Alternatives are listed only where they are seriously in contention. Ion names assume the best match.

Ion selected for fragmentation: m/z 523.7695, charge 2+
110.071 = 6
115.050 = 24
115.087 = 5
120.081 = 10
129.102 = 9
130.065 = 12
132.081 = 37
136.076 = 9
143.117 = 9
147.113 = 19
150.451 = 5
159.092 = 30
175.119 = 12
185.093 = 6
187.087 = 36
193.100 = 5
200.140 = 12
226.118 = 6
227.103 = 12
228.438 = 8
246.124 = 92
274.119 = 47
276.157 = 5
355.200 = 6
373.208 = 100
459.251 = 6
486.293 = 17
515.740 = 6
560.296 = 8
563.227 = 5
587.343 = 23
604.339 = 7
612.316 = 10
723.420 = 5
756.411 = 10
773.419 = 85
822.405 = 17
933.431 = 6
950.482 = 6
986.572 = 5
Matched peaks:
129.102: y1-H2O
147.113: y1
159.092: Imm-W
227.103: int(PE)
246.124: a2
274.119: b2
276.157: y2
355.200: y3-H2O
373.208: y3
486.293: y4
587.343: y5
773.419: y6
Putative peptide: SWWTLPEK
P(correct): 0.99
Chemical formula: C51H71N11O13; Calculated mass: 1045.5233 Da; Mass error: +1.1 ppm; Backbone bonds with an ion: 6 of 7; Protein's organism: Rattus norvegicus; Measured neutral mass: 1045.524 Da; Order not shown by the fragments: S1-W2

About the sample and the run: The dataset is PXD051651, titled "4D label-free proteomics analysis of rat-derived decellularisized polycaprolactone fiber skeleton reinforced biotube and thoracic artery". The sample originates from Rattus norvegicus. Conditions of this sample: material: decellularized polycaprolactone fiber reinforced biotube. Digestion protease: trypsin. Mass spectrometer Orbitrap Fusion, fragmentation HCD.